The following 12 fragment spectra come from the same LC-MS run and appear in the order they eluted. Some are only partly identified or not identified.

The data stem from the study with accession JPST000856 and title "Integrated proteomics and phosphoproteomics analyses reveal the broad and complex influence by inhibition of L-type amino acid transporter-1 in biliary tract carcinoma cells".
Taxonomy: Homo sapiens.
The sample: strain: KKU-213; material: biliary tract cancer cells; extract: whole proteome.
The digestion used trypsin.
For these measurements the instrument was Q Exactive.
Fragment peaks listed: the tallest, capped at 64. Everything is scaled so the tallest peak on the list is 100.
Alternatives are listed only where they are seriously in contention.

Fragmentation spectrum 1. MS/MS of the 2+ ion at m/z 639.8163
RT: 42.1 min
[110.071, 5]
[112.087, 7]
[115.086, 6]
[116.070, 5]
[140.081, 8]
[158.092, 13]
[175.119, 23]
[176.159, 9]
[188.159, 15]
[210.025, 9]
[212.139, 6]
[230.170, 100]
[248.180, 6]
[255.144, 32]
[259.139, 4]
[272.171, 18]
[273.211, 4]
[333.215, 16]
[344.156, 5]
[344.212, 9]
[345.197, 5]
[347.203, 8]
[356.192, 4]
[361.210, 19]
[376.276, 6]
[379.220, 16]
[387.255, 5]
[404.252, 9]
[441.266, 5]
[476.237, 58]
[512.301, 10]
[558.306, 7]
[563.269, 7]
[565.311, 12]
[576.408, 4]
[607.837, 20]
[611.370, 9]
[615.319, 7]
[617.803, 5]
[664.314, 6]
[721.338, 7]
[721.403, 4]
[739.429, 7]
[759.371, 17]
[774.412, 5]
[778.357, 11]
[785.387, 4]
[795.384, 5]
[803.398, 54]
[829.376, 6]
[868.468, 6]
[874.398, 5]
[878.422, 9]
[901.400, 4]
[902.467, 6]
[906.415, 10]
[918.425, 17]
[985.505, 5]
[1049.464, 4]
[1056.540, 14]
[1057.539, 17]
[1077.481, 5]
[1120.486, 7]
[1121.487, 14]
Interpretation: (tmt)-MN(deam)STGGQTPR
Reliability: 99%
Protein match: Protein IWS1 homolog (IWS1, Q96ST2)
Organism: Homo sapiens
Precursor neutral mass: 1277.618 Da
Fragment assignments: 175.119 = y1 | 272.171 = y2 | 615.319 = y6 | 803.398 = y8 | 918.425 = y9 | 361.210 = b1 | 476.237 = b2 | 563.269 = b3 | 664.314 = b4 | 721.338 = b5 | 778.357 = b6 | 906.415 = b7 | 158.092 = y1-NH3 | 255.144 = y2-NH3 | 356.192 = y3-NH3 | 785.387 = y8-H2O | 901.400 = y9-NH3 | 333.215 = a1 | 878.422 = a7 | 344.156 = internal-TGGQ | 112.087 = imm R-NH3 | 230.170 = whole tag

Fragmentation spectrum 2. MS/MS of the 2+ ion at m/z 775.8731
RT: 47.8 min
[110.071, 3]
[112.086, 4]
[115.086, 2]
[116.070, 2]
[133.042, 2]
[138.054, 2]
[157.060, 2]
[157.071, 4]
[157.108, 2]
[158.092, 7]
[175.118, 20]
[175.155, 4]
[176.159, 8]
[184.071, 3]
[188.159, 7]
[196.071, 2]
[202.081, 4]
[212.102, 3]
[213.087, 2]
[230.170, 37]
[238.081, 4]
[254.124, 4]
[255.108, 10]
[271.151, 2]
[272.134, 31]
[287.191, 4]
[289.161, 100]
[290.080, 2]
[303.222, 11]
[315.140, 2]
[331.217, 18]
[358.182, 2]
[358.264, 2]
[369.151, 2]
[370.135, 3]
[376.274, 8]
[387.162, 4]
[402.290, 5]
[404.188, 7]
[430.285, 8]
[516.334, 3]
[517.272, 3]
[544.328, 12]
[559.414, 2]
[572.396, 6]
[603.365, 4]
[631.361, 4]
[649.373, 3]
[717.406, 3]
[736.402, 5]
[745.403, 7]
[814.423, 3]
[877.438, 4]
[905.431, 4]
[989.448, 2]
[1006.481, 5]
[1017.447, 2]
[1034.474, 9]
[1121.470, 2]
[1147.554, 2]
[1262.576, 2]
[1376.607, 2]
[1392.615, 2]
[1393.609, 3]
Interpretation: (tmt)-TVNSNC(cam)EIN(deam)NR
Reliability: 99%
Protein match: Pericentriolar material 1 protein (PCM1, Q15154)
Organism: Homo sapiens
Precursor neutral mass: 1549.732 Da
Fragment assignments: 175.118 = y1 | 289.161 = y2 | 404.188 = y3 | 517.272 = y4 | 1121.470 = y9 | 331.217 = b1 | 430.285 = b2 | 544.328 = b3 | 631.361 = b4 | 745.403 = b5 | 905.431 = b6 | 1034.474 = b7 | 1147.554 = b8 | 1262.576 = b9 | 157.108 = y1-H2O | 158.092 = y1-NH3 | 271.151 = y2-H2O | 272.134 = y2-NH3 | 387.162 = y3-NH3 | 1017.447 = b7-NH3 | 303.222 = a1 | 402.290 = a2 | 516.334 = a3 | 603.365 = a4 | 717.406 = a5 | 877.438 = a6 | 1006.481 = a7 | 184.071 = internal-NS-H2O | 202.081 = internal-NS | 290.080 = internal-C(cam)E | 112.086 = imm R-NH3 | 133.042 = imm C(cam) | 230.170 = whole tag

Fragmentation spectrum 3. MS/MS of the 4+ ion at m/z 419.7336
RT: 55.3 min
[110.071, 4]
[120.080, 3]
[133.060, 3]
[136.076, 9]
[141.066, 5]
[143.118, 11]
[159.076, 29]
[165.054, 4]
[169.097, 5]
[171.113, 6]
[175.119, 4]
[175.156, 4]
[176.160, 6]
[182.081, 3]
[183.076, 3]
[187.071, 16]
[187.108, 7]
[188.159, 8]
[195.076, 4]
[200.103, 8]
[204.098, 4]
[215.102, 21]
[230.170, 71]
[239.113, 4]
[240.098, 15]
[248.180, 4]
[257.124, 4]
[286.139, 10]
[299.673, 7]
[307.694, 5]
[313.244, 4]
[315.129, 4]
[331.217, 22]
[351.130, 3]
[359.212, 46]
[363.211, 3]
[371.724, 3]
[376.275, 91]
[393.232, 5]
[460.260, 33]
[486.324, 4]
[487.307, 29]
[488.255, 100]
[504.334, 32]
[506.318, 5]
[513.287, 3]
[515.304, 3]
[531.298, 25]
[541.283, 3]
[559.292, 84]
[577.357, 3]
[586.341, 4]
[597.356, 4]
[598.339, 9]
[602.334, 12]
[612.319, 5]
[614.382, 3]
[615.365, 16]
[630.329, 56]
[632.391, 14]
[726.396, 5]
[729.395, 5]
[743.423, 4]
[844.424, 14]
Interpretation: (tmt)-EEAAVDAQQQK(tmt) selected as M+1
Reliability: 99%
Protein match: Plectin (PLEC, Q15149)
Organism: Homo sapiens
Precursor neutral mass: 1674.905 Da (M+1 peak)
Fragment assignments: 376.275 = y1 | 504.334 = y2 | 632.391 = y3 | 359.212 = b1 | 488.255 = b2 | 559.292 = b3 | 630.329 = b4 | 729.395 = b5 | 844.424 = b6 | 486.324 = y2-H2O | 487.307 = y2-NH3 | 614.382 = y3-H2O | 615.365 = y3-NH3 | 743.423 = y4-NH3 | 541.283 = b3-H2O | 612.319 = b4-H2O | 331.217 = a1 | 460.260 = a2 | 531.298 = a3 | 602.334 = a4 | 143.118 = internal-AV-CO | 159.076 = internal-DA-CO | 171.113 = internal-AV | 187.071 = internal-DA | 187.108 = internal-VD-CO | 200.103 = internal-AQ | 215.102 = internal-VD | 257.124 = internal-QQ | 286.139 = internal-AVD | 315.129 = internal-DAQ | 230.170 = whole tag

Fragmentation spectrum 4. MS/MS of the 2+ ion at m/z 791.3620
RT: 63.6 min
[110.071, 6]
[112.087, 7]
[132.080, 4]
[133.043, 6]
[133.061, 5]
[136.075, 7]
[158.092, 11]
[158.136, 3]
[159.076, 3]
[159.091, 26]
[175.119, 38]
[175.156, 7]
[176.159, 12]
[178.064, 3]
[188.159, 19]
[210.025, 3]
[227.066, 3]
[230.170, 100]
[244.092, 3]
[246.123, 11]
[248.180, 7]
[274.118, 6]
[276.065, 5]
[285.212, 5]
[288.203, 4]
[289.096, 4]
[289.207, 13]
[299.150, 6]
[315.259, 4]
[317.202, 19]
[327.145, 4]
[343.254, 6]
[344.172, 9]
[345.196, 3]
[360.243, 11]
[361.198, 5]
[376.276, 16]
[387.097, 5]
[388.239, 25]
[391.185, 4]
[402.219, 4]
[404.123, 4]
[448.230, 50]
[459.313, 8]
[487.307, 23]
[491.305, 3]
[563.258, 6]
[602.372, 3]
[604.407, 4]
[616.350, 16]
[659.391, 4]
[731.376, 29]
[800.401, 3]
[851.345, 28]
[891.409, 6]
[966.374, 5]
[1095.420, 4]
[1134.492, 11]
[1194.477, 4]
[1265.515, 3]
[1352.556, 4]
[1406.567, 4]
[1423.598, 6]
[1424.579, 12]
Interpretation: (tmt)-SVAEDTS(ph)DHRR
Reliability: 80%
Also possible: (tmt)-SVAEDT(ph)SDHRR (confidence 10%)
Protein match: HEAT repeat-containing protein 6 (HEATR6, Q6AI08)
Organism: Homo sapiens
Precursor neutral mass: 1580.709 Da
Fragment assignments (top candidate): 175.119 = y1 | 851.345 = y6 | 966.374 = y7 | 1095.420 = y8 | 1265.515 = y10 | 317.202 = b1 | 487.307 = b3 | 616.350 = b4 | 731.376 = b5 | 158.092 = y1-NH3 | 289.207 = a1 | 459.313 = a3 | 110.071 = imm H | 112.087 = imm R-NH3 | 230.170 = whole tag

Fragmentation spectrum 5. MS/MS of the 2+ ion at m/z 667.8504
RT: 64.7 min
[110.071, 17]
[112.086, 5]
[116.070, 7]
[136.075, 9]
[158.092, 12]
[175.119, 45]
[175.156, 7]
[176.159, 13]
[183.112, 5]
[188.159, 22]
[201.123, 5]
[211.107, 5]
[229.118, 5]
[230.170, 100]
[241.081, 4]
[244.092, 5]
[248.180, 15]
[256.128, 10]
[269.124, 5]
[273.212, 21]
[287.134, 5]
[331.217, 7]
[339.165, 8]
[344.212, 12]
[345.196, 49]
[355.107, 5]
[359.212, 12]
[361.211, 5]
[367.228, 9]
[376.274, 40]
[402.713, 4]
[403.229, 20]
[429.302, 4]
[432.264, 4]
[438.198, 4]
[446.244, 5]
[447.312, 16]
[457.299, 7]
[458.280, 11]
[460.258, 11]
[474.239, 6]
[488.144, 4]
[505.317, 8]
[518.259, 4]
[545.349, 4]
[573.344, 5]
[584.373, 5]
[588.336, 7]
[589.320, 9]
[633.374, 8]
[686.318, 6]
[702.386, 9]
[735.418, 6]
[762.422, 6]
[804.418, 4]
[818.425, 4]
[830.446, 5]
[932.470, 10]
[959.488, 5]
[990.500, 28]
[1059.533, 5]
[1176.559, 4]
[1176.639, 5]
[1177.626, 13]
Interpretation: (tmt)-N(deam)IMTQNVER
Reliability: 95%
Protein match: Vesicle-associated membrane protein 8 (VAMP8, Q9BV40)
Organism: Homo sapiens
Precursor neutral mass: 1333.686 Da
Fragment assignments: 175.119 = y1 | 403.229 = y3 | 990.500 = y8 | 345.196 = b1 | 458.280 = b2 | 589.320 = b3 | 818.425 = b5 | 932.470 = b6 | 158.092 = y1-NH3 | 287.134 = y2-NH3 | 474.239 = internal-IMTQ | 112.086 = imm R-NH3 | 230.170 = whole tag

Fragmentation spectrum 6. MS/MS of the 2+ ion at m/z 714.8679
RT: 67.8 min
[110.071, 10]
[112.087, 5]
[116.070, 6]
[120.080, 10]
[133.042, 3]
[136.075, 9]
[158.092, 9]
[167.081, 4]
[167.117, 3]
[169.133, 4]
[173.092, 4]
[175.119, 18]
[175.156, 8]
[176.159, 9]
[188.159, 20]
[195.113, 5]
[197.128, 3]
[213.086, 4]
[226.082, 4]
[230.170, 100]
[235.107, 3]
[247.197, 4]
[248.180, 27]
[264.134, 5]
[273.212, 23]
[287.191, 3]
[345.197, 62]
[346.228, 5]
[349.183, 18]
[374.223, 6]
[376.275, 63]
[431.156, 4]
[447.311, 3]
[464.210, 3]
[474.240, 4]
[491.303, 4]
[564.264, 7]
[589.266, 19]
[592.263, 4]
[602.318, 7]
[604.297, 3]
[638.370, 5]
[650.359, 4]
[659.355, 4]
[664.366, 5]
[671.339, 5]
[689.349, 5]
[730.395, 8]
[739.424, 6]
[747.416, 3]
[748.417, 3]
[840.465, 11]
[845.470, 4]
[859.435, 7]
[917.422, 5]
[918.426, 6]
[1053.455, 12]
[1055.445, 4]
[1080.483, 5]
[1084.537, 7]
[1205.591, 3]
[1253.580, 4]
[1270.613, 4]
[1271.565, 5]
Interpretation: (tmt)-N(deam)EDTTFDK(tmt)
Reliability: 99%
Protein match: RNA helicase aquarius (AQR, O60306)
Organism: Homo sapiens
Precursor neutral mass: 1427.721 Da
Fragment assignments: 376.275 = y1 | 491.303 = y2 | 638.370 = y3 | 739.424 = y4 | 840.465 = y5 | 1084.537 = y7 | 345.197 = b1 | 474.240 = b2 | 589.266 = b3 | 1053.455 = b7 | 120.080 = imm F | 230.170 = whole tag

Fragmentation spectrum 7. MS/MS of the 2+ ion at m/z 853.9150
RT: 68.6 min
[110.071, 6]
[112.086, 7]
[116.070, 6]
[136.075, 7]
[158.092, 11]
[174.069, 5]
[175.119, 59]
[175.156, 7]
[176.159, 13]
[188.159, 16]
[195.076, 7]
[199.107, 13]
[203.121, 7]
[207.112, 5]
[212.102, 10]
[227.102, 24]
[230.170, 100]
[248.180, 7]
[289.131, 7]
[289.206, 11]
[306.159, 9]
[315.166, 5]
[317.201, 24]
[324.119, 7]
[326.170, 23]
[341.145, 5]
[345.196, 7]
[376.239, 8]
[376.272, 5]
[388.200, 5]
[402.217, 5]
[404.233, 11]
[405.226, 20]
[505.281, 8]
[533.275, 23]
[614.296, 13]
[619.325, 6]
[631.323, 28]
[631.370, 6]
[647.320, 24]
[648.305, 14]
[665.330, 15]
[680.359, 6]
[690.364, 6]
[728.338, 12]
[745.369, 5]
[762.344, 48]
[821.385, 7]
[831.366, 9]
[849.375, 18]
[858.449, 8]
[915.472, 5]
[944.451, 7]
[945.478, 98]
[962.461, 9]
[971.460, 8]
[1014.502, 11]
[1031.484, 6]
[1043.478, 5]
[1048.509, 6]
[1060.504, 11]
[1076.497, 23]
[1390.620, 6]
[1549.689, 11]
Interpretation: (tmt)-SSENN(deam)SLNPEVMR
Reliability: 99%
Protein match: Chromodomain Y-like protein (CDYL, Q9Y232)
Organism: Homo sapiens
Precursor neutral mass: 1705.815 Da
Fragment assignments: 175.119 = y1 | 306.159 = y2 | 405.226 = y3 | 631.323 = y5 | 745.369 = y6 | 858.449 = y7 | 945.478 = y8 | 1060.504 = y9 | 1390.620 = y12 | 317.201 = b1 | 404.233 = b2 | 533.275 = b3 | 647.320 = b4 | 762.344 = b5 | 849.375 = b6 | 962.461 = b7 | 1076.497 = b8 | 158.092 = y1-NH3 | 289.131 = y2-NH3 | 388.200 = y3-NH3 | 614.296 = y5-NH3 | 728.338 = y6-NH3 | 1043.478 = y9-NH3 | 831.366 = b6-H2O | 944.451 = b7-H2O | 289.206 = a1 | 376.239 = a2 | 505.281 = a3 | 619.325 = a4 | 821.385 = a6 | 1048.509 = a8 | 199.107 = internal-PE-CO | 212.102 = internal-NP | 227.102 = internal-PE | 315.166 = internal-SLN | 326.170 = internal-PEV | 341.145 = internal-NPE | 112.086 = imm R-NH3 | 230.170 = whole tag

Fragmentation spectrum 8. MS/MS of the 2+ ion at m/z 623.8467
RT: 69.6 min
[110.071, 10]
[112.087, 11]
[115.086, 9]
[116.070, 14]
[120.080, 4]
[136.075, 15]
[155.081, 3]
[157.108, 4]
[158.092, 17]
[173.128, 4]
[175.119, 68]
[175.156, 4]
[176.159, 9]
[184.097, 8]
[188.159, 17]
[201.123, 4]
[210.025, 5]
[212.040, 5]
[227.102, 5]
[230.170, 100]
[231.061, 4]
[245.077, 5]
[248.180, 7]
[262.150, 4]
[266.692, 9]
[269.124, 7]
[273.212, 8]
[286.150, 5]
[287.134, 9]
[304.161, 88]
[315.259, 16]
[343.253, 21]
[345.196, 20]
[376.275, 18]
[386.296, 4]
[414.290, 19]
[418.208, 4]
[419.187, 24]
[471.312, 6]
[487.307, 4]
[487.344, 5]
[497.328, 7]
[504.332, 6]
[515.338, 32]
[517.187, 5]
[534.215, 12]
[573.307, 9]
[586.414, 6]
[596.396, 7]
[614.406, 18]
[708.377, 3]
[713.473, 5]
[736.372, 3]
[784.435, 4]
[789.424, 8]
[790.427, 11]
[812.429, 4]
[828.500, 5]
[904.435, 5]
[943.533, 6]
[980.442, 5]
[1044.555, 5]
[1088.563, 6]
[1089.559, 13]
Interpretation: (tmt)-LATVVN(deam)DER
Reliability: 99%
Protein match: Pre-mRNA-splicing factor SYF1 (XAB2, Q9HCS7)
Organism: Homo sapiens
Precursor neutral mass: 1245.679 Da
Fragment assignments: 175.119 = y1 | 304.161 = y2 | 419.187 = y3 | 534.215 = y4 | 904.435 = y8 | 343.253 = b1 | 414.290 = b2 | 515.338 = b3 | 614.406 = b4 | 713.473 = b5 | 828.500 = b6 | 943.533 = b7 | 157.108 = y1-H2O | 158.092 = y1-NH3 | 286.150 = y2-H2O | 287.134 = y2-NH3 | 517.187 = y4-NH3 | 497.328 = b3-H2O | 596.396 = b4-H2O | 315.259 = a1 | 386.296 = a2 | 487.344 = a3 | 586.414 = a4 | 173.128 = internal-TV-CO | 201.123 = internal-TV | 231.061 = internal-N(deam)D | 245.077 = internal-DE | 112.087 = imm R-NH3 | 230.170 = whole tag

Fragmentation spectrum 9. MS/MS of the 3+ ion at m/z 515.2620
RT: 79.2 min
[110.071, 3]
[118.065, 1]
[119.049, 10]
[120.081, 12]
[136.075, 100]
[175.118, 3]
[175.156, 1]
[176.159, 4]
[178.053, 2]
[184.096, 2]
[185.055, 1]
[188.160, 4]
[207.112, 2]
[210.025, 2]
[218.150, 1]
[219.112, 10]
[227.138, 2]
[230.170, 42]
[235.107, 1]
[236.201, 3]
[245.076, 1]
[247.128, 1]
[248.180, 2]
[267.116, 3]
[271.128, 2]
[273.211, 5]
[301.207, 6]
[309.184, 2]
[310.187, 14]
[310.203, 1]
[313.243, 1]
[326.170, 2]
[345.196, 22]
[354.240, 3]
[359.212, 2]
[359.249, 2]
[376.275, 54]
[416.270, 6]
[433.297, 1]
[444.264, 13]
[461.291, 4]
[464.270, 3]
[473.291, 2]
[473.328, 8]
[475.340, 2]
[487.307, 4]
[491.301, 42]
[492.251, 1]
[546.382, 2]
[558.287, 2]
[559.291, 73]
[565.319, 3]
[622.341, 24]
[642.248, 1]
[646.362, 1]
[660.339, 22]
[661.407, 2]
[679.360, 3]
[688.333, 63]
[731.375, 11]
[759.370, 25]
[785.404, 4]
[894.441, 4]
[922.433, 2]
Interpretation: (tmt)-DVDEAYMN(deam)K(tmt)
Reliability: 99%
Protein match: Keratin, type II cytoskeletal 8 (KRT8, P05787)
Organism: Homo sapiens
Precursor neutral mass: 1542.764 Da
Fragment assignments: 376.275 = y1 | 491.301 = y2 | 622.341 = y3 | 785.404 = y4 | 345.196 = b1 | 444.264 = b2 | 559.291 = b3 | 688.333 = b4 | 759.370 = b5 | 922.433 = b6 | 359.249 = y1-NH3 | 473.291 = y2-H2O | 416.270 = a2 | 660.339 = a4 | 731.375 = a5 | 894.441 = a6 | 207.112 = internal-AY-CO | 235.107 = internal-AY | 245.076 = internal-DE | 136.075 = imm Y | 230.170 = whole tag

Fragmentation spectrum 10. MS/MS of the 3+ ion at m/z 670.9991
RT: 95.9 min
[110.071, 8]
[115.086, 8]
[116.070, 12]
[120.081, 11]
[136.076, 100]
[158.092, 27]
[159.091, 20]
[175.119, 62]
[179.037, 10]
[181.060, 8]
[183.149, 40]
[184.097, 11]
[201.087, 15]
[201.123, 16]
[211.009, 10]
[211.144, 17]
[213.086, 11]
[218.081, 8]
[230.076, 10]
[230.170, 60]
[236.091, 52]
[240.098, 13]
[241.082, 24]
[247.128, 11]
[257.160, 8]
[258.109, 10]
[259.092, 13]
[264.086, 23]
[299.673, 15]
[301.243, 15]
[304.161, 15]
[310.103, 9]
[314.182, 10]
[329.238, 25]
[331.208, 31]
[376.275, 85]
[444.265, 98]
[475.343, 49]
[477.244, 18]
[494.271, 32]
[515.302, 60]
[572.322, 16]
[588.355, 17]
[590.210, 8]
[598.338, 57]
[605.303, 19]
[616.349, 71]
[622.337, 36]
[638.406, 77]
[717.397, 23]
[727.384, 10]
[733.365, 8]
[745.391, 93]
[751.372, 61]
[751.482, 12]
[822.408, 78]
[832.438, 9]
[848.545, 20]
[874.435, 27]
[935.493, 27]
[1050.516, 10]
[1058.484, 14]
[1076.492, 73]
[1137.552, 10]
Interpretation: (tmt)-VDATEESDLAQ(deam)QYGVR
Reliability: 95%
Protein match: Protein disulfide-isomerase (P4HB, P07237)
Organism: Homo sapiens
Precursor neutral mass: 2009.975 Da
Fragment assignments: 175.119 = y1 | 331.208 = y3 | 494.271 = y4 | 751.372 = y6 | 822.408 = y7 | 935.493 = y8 | 1050.516 = y9 | 1137.552 = y10 | 329.238 = b1 | 444.265 = b2 | 515.302 = b3 | 616.349 = b4 | 745.391 = b5 | 874.435 = b6 | 1076.492 = b8 | 158.092 = y1-NH3 | 257.160 = y2-NH3 | 314.182 = y3-NH3 | 477.244 = y4-NH3 | 605.303 = y5-NH3 | 598.338 = b4-H2O | 727.384 = b5-H2O | 1058.484 = b8-H2O | 301.243 = a1 | 588.355 = a4 | 717.397 = a5 | 201.087 = internal-AQ(deam) | 241.082 = internal-EE-H2O | 258.109 = internal-Q(deam)Q | 259.092 = internal-EE | 136.076 = imm Y | 230.170 = whole tag

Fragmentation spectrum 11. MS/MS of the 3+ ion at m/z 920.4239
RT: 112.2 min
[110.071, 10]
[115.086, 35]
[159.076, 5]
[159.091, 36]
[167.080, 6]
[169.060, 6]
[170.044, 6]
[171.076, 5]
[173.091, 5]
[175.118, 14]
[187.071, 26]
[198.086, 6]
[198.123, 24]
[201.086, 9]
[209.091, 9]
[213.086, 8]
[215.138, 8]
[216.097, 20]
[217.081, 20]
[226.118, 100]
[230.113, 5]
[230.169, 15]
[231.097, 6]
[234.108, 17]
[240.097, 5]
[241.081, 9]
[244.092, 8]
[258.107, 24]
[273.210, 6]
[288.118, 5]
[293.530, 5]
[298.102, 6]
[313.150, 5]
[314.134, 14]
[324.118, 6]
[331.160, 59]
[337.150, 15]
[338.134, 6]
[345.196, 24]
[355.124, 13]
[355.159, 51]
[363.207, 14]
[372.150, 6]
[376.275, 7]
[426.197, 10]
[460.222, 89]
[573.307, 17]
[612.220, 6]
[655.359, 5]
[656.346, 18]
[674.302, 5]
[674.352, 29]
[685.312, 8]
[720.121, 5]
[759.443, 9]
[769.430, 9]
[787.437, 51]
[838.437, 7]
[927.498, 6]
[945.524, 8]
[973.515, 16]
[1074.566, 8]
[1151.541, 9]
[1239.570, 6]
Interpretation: (tmt)-DN(deam)LTLWTADNAGEEGGEAPQEPQS
Reliability: 90%
Protein match: 14-3-3 protein sigma (SFN, P31947)
Organism: Homo sapiens
Precursor neutral mass: 2758.250 Da
Fragment assignments: 234.108 = y2 | 331.160 = y3 | 685.312 = y6 | 345.196 = b1 | 460.222 = b2 | 573.307 = b3 | 674.352 = b4 | 787.437 = b5 | 973.515 = b6 | 1074.566 = b7 | 216.097 = y2-H2O | 217.081 = y2-NH3 | 313.150 = y3-H2O | 314.134 = y3-NH3 | 656.346 = b4-H2O | 769.430 = b5-H2O | 759.443 = a5 | 945.524 = a6 | 159.076 = internal-AD-CO | 173.091 = internal-TA | 187.071 = internal-AD | 198.123 = internal-PQ-CO | 201.086 = internal-EA | 215.138 = internal-LT | 226.118 = internal-PQ | 230.113 = internal-QE-CO | 240.097 = internal-QE-H2O | 244.092 = internal-EGG | 258.107 = internal-QE | 288.118 = internal-TAD | 337.150 = internal-PQE-H2O | 355.159 = internal-PQE | 372.150 = internal-ADNA | 426.197 = internal-EAPQ | 159.091 = imm W | 230.169 = whole tag

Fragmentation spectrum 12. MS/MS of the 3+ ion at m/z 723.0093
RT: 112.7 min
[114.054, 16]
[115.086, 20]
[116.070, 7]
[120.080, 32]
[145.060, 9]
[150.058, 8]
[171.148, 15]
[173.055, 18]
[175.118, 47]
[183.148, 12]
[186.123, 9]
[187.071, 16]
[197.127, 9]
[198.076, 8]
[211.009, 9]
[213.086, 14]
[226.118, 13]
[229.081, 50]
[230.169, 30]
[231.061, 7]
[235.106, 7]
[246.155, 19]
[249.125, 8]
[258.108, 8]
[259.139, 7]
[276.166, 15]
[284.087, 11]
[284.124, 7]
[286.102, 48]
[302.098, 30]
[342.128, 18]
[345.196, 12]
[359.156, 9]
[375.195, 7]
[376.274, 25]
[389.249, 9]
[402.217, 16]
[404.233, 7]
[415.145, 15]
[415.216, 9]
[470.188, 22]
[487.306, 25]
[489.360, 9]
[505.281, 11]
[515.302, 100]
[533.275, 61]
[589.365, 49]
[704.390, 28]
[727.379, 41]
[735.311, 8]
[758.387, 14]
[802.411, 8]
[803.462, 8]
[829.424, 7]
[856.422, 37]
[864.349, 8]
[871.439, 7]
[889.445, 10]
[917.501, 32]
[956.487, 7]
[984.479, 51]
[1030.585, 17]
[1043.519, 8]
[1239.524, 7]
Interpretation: (tmt)-SSEPQAVDFLEC(cam)AEEAR
Reliability: 99%
Protein match: Plasminogen activator inhibitor 2 (SERPINB2, P05120)
Organism: Homo sapiens
Precursor neutral mass: 2166.006 Da
Fragment assignments: 175.118 = y1 | 246.155 = y2 | 375.195 = y3 | 735.311 = y6 | 864.349 = y7 | 1239.524 = y10 | 404.233 = b2 | 533.275 = b3 | 758.387 = b5 | 829.424 = b6 | 1043.519 = b8 | 505.281 = a3 | 120.080 = imm F | 230.169 = whole tag